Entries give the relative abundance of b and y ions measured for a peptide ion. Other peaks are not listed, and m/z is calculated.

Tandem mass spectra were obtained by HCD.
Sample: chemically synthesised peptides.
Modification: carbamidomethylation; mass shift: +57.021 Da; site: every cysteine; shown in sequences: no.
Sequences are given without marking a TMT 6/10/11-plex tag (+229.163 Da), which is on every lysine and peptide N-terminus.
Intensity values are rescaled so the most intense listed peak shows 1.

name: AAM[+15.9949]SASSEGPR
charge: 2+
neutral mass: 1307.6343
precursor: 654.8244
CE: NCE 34
M/Z        Abundance  label
--------------------------------
175.119    0.100      y1
272.172    0.060      y2
301.207    0.320      b1
329.193    1.000      y3
372.244    0.190      b2
458.236    0.060      y4
519.280    0.090      b3
545.268    0.060      y5
606.312    0.040      b4
632.300    0.060      y6
677.349    0.120      b5
703.337    0.180      y7
764.381    0.100      b6
790.369    0.140      y8
851.413    0.070      b7
937.404    0.040      y9
980.456    0.300      b8
1008.441   0.060      y10
1037.477   0.080      b9

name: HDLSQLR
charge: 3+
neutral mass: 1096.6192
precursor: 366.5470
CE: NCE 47
M/Z        Abundance  label
--------------------------------
175.119    1.000      y1
184.118    1.000      b1^2
241.632    0.140      b2^2
288.203    0.240      y2
367.229    0.970      b1
416.262    0.110      y3
482.256    0.690      b2
503.294    0.250      y4
616.378    0.020      y5

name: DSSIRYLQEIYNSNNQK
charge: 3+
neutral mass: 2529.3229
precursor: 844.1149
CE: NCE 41
M/Z        Abundance  label
--------------------------------
345.197    0.490      b1
376.276    1.000      y1
394.727    0.200      b5^2
432.229    0.170      b2
476.258    0.040      b6^2
504.334    0.250      y2
519.261    0.350      b3
532.801    0.030      b7^2
596.830    0.110      b8^2
618.377    0.160      y3
632.345    0.240      b4
661.351    0.330      b9^2
717.893    0.110      b10^2
732.420    0.110      y4
788.446    0.060      b5
799.425    0.040      b11^2
819.452    0.120      y5
933.495    0.090      y6
951.510    0.060      b6
1064.594   0.030      b7
1096.558   0.060      y7
1321.695   0.070      b9

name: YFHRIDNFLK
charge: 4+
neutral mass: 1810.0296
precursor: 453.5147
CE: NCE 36
M/Z        Abundance  label
--------------------------------
278.492    0.020      b4^3
339.184    0.010      b3^2
354.529    0.130      b6^3
376.276    1.000      y1
392.543    0.020      b7^3
393.234    0.060      b1
417.235    0.080      b4^2
473.777    0.020      b5^2
489.360    0.260      y2
531.290    0.500      b6^2
540.302    0.060      b2
588.312    0.830      b7^2
661.846    0.080      b8^2
677.361    0.020      b3
1175.616   0.010      b7

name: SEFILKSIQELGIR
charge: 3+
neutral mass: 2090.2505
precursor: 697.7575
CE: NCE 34
M/Z        Abundance  label
--------------------------------
175.119    0.533      y1
317.202    0.133      b1
446.245    0.200      b2
458.309    0.600      y4
588.873    0.467      b6^2
593.313    0.133      b3
632.389    0.267      b7^2
636.896    0.133      y9^2
688.931    0.400      b8^2
693.438    0.267      y10^2
706.397    0.133      b4
715.410    0.200      y6
749.980    0.133      y11^2
752.961    0.267      b9^2
817.482    1.000      b10^2
823.514    0.267      y12^2
874.024    0.267      b11^2
888.035    0.133      y13^2
902.535    0.467      b12^2
915.526    0.133      y8
959.077    0.267      b13^2

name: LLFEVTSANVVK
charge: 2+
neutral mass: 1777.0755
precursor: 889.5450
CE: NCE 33
M/Z        Abundance  label
--------------------------------
343.254    0.960      b1
376.276    1.000      y1
456.338    0.830      b2
475.344    0.510      y2
574.413    0.180      y3
603.407    0.400      b3
688.456    0.240      y4
732.449    0.700      b4
759.493    0.190      y5
831.518    0.440      b5
846.525    0.310      y6
932.565    0.220      b6
947.572    0.440      y7
1019.597   0.110      b7
1046.641   0.250      y8
1090.635   0.100      b8
1175.683   0.200      y9
1204.677   0.170      b9
1303.746   0.130      b10
1322.752   0.210      y10
1402.814   0.070      b11
1435.836   0.150      y11

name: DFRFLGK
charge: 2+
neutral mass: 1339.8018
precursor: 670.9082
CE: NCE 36
M/Z        Abundance  label
--------------------------------
345.197    0.040      b1
376.276    0.020      y1
425.279    0.020      y5^2
433.297    0.050      y2
498.813    1.000      y6^2
546.381    0.040      y3
648.367    0.030      b3
693.450    0.070      y4
965.541    0.010      b6
996.619    0.050      y6

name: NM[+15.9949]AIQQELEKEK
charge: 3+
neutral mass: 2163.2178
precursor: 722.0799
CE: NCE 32
M/Z        Abundance  label
--------------------------------
344.213    0.500      b1
376.276    0.750      y1
431.792    1.000      y3^2
496.313    0.250      y4^2
505.318    0.500      y2
552.855    1.000      y5^2
562.286    0.250      b3
675.370    0.500      b4
681.406    0.500      y7^2
745.435    0.500      y8^2
801.977    0.500      y9^2
837.496    0.750      y10^2
862.576    0.250      y3
894.982    0.250      b11^2
991.619    0.250      y4

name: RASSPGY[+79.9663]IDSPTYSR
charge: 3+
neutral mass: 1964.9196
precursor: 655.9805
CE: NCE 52
M/Z        Abundance  label
--------------------------------
175.119    1.000      y1
193.639    0.430      b1^2
262.151    0.290      y2
272.674    0.150      b3^2
316.190    0.190      b4^2
364.716    0.090      b5^2
386.271    0.340      b1
393.227    0.890      b6^2
425.214    0.270      y3
457.308    0.110      b2
514.742    0.320      b7^2
526.262    0.280      y4
544.340    0.160      b3
623.315    0.420      y5
628.797    0.160      b9^2
631.372    0.230      b4
710.347    0.720      y6
728.425    0.060      b5
785.447    0.330      b6
825.374    0.210      y7
938.458    0.060      y8
1028.476   0.040      b7

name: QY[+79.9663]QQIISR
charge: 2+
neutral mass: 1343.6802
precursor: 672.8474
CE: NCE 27
M/Z        Abundance  label
--------------------------------
175.119    0.810      y1
262.151    1.000      y2
358.229    0.290      b1
375.235    0.790      y3
488.319    0.180      y4
601.258    0.090      b2
616.378    0.130      y5
729.317    0.130      b3
744.436    0.100      y6
857.376    0.340      b4
970.460    0.590      b5
987.466    0.180      y7
1083.544   0.430      b6
1170.576   0.180      b7

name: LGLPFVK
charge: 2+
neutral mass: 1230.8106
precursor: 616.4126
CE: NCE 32
M/Z        Abundance  label
--------------------------------
343.254    0.250      b1
360.236    0.020      y4^2
376.276    0.200      y1
400.276    0.220      b2
475.344    0.070      y2
513.360    0.750      b3
610.413    0.020      b4
622.413    0.030      y3
719.465    1.000      y4
757.481    0.070      b5
832.549    0.060      y5
856.549    0.100      b6
889.571    0.310      y6

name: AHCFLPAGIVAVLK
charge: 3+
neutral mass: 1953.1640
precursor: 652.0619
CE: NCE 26
M/Z        Abundance  label
--------------------------------
294.718    0.020      y3^2
299.652    0.050      b3^2
373.186    0.210      b4^2
376.276    0.610      y1
379.771    0.030      y5^2
429.728    0.400      b5^2
438.266    0.110      b2
478.255    0.060      b6^2
489.360    0.860      y2
513.773    0.140      b7^2
542.284    1.000      b8^2
548.868    0.180      y9^2
588.428    0.620      y3
598.297    0.030      b3
598.826    0.880      b9^2
605.410    0.020      y10^2
648.360    0.700      b10^2
659.465    0.900      y4
683.879    0.710      b11^2
733.413    0.110      b12^2
745.365    0.080      b4
758.534    0.450      y5
789.955    0.020      b13^2
858.449    0.570      b5
871.618    0.030      y6
928.639    0.100      y7
999.676    0.030      y8
1026.539   0.020      b7
1083.561   0.070      b8
1096.729   0.140      y9
1196.645   0.100      b9
1295.713   0.020      b10